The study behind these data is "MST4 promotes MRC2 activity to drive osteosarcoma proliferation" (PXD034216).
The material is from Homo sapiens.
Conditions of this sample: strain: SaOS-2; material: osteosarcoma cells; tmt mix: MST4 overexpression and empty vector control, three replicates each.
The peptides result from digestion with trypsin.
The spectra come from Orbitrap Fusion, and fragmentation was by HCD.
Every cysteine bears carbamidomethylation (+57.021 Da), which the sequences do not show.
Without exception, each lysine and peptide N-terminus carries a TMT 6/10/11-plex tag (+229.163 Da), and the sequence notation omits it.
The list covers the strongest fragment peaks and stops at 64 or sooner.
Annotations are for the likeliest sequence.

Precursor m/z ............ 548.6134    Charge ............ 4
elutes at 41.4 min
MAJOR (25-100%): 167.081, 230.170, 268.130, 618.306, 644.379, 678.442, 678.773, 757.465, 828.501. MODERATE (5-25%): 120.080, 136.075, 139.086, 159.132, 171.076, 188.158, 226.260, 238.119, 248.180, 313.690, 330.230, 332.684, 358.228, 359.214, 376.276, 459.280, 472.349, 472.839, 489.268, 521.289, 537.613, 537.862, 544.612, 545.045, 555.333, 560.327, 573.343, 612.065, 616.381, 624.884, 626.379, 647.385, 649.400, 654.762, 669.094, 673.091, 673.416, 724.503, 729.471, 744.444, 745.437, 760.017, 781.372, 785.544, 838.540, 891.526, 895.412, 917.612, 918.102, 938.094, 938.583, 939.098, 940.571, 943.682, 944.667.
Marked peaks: 230.170 is tag ion; 376.276 is y1; 612.065 is y10 3+; 943.682 is y4; 358.228 is b1; 120.080 is imm. F; 560.327 is b3; 744.444 is b5; 673.416 is b4; 624.884 is b7 2+; 891.526 is b6; 459.280 is b2; 917.612 is y10 2+; 760.017 is y7 2+; 724.503 is y6 2+; 330.230 is a1; 616.381 is b7-NH3 2+
Best match: QTTLAFKPIKK
Confidence: secure
Formula: C92[13C]16H183N19[15N]4O23; Error: -1.4 ppm; Backbone bonds with an ion: 8 of 10; Observed mass: 2190.424 Da; Stretches of unproven order: P8-K10